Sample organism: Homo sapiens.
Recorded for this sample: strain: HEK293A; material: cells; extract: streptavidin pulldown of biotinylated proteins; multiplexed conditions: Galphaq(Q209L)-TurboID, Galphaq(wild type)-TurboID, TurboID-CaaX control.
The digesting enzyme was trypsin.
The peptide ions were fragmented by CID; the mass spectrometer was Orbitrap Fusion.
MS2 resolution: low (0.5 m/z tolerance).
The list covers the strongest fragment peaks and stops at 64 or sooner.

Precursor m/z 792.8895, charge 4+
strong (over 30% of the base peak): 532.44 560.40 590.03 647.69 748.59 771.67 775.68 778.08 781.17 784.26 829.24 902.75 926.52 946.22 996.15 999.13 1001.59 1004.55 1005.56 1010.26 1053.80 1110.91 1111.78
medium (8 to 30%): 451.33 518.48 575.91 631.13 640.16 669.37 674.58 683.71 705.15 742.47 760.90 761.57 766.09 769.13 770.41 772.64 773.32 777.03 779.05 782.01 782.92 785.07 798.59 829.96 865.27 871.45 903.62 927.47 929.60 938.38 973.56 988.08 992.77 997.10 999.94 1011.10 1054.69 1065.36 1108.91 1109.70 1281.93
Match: (+304.21)-SYNQEHSQSFTFDDAQQEDRK(+304.21)
ID confidence: 99%
Precursor mass error: +7.8 ppm
Bonds covered: 11 of 20
Observed mass: 3167.529 Da
Ion assignments: 946.22 y13 2+ | 1053.80 y15 2+ | 590.03 y7 2+ | 996.15 b14 2+ | 902.75 y12 2+ | 1010.26 y14 2+ | 926.52 b5 | 829.24 y11 2+ | 532.44 b6 2+ | 575.91 b7 2+ | 1281.93 b19 2+ | 927.47 b5 isotope | 669.37 b3 | 798.59 b11-H2O 2+ | 451.33 y1 | 938.38 b13 2+ | 929.60 b13-H2O 2+